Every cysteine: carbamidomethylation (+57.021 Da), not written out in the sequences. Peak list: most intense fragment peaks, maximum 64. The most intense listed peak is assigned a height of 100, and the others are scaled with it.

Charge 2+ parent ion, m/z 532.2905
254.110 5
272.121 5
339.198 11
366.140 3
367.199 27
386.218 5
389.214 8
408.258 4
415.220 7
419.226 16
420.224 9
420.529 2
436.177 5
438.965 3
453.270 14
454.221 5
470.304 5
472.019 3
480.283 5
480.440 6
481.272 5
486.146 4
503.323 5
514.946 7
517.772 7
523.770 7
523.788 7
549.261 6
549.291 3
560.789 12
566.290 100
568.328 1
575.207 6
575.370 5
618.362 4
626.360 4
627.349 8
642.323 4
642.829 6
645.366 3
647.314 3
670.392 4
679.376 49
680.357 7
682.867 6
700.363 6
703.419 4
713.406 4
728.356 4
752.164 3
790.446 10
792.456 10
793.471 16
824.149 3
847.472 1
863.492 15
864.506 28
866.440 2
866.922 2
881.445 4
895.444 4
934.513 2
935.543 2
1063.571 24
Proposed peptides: {"EAALLFQSGK": "near certain, 99%"}
Formula: C48H78N12O15
Precursor mass error: -4.2 ppm
Cleavages seen: 6 of 9
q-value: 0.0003
Observed mass: 1062.566 Da
Order not fixed by the main ion series: Q7-K10
Fragment matches:
- 254.110: b3-H2O
- 272.121: b3
- 367.199: b4-H2O
- 389.214: internal LFQ
- 419.226: y4
- 480.283: b5-H2O
- 523.788: precursor-NH3++
- 549.261: y5-NH3
- 566.290: y5
- 627.349: b6-H2O
- 645.366: b6
- 679.376: y6
- 792.456: y7
- 863.492: y8
- 934.513: y9
- 1063.571: precursor

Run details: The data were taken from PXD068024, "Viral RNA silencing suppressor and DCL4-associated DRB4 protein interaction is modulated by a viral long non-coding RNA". Taxonomy: Nicotiana benthamiana. Experimental condition: material: leaf; treatment: TurboID-EYFP-p14 (bait); extract: streptavidin enrichment of biotinylated proteins; dose: 200 µM biotin; time: 40 h post-infiltration plus 6 h biotin; method: timsTOF Pro 2, DDA. Digestion protease: trypsin.